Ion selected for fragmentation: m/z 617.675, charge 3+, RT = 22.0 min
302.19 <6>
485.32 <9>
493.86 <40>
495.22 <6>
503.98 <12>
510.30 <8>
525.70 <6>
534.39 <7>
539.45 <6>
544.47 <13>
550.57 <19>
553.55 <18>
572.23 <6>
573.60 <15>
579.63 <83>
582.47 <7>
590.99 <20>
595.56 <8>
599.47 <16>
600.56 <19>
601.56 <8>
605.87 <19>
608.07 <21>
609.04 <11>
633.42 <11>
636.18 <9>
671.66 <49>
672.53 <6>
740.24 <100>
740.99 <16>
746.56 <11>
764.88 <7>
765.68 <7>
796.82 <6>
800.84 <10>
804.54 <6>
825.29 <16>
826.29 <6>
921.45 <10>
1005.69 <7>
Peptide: DSGIHARPATVLVQTASK
Est. probability: 0.99
Close rivals: none
Molecular formula: C79H135N25O26 | Bond coverage: 10 of 17 | Organism: Bacillus subtilis | Termini: one end was not made by the enzyme | Stretches of unproven order: R7-T10, Q14-K18
Matched peaks:
y5	534.39
y6	633.42
y7	746.56
y12++	636.18
y13++	671.66
y14++	740.24
y14+++	493.86
y15++	796.82
y16++	825.29
y16+++	550.57
y17+++	579.63
b5	510.30
b10++	503.98
b11++	553.55
b11-H2O++ or y16-H2O+++	544.47

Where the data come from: The biological material was derived from Bacillus subtilis subsp. subtilis str. 168. Conditions of this sample: strain: 168 trp+; material: cells (intracellular proteins); extract: Lys-C digest; method: LTQ Orbitrap Elite, CID. Fragmentation | CID. MS2 resolution: low (0.5 m/z tolerance).